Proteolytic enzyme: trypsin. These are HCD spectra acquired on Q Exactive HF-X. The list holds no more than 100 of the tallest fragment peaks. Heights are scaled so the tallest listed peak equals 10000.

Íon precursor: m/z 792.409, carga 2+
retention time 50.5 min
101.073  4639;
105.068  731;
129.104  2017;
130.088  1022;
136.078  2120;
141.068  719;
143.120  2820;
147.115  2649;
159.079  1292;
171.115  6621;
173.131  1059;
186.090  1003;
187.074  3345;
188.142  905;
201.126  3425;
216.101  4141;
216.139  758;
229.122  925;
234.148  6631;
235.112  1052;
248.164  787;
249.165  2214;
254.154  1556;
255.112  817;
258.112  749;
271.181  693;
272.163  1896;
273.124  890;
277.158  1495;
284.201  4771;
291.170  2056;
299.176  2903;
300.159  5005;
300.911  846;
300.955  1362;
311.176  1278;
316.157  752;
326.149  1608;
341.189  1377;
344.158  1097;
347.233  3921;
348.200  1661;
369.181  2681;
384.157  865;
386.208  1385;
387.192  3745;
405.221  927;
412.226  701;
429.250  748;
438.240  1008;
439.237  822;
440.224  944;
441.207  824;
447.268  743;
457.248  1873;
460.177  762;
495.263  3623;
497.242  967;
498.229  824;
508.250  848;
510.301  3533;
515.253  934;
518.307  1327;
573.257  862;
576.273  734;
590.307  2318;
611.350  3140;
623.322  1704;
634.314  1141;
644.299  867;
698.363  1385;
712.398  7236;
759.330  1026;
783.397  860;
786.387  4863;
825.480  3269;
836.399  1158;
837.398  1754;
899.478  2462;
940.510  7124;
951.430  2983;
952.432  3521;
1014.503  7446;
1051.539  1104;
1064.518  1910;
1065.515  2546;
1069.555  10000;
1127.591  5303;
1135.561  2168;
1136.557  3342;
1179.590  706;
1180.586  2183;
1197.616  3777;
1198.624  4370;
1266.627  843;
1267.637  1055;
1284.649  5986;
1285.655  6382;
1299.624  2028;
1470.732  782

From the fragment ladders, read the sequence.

Taking the precursor at m/z 792.409 with its charge of 2+, we get a neutral mass of 1582.803 Da.

Reading from the C-terminal end, the y series starts at water plus a proton (19.018):
y1 147.115: +128.097 = K
y2 234.148: +87.033 = S
y3 347.233: +113.085 = L/I
y4 510.301: +163.068 = Y
y5 611.350: +101.049 = T
y6 712.398: +101.048 = T
y7 825.480: +113.082 = L/I
y8 940.510: +115.030 = D
y9 1069.555: +129.045 = E
y10 1197.616: +128.061 = Q
y11 1284.649: +87.033 = S
The last y ion falls 299.16 short of MH+, which corresponds to a gap that may be L/I + W (this step gives no order)

From the N-terminus, the b series, with one proton (1.007) as its origin:
b? 187.074: +186.067 = a gap that may be W, or A + D, or E + G (this step gives no order)
b? 300.159: +113.085 = L/I
b? 387.192: +87.033 = S
b? 515.253: +128.061 = Q
b? 644.299: +129.046 = E
b? 759.330: +115.031 = D

So far the sequence reads [186.067]LSQEDLTTYLSK, with masses in place of the unread parts. Leu and Ile weigh the same, so both are written L.

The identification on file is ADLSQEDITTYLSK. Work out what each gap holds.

186.067: AD, 186.064 by calculation
Calculated mass 1582.773 Da; observed 1582.803 Da.

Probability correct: 99%
Interpreted peaks:
imm(Q): 101.073
y_1-H2O: 129.104
y_1-NH3: 130.088
imm(Y): 136.078
y_1: 147.115
a_2: 159.079
internal LS-CO: 173.131
b_2: 187.074
internal LS: 201.126
internal SQ: 216.101
y_2-H2O: 216.139
internal DL: 229.122
y_2: 234.148
internal YL-CO: 249.165
internal QE: 258.112
a_3: 272.163
internal YL: 277.158
b_3: 300.159
internal DLS: 316.157
y_3: 347.233
b_4-H2O: 369.181
b_4: 387.192
internal SQED: 460.177
b_5-H2O: 497.242
b_5-NH3: 498.229
y_4: 510.301
b_5: 515.253
y_10-H2O^2: 590.307
y_5: 611.350
y_11-NH3^2: 634.314
b_6: 644.299
y_6: 712.398
b_7: 759.330
prec-H2O^2: 783.397
y_7: 825.480
y_8: 940.510
y_9-H2O: 1051.539
y_9: 1069.555
y_10-NH3: 1180.586
y_10: 1197.616
y_10 M+1: 1198.624
y_11-H2O: 1266.627
y_11-H2O M+1: 1267.637
y_11: 1284.649
y_11 M+1: 1285.655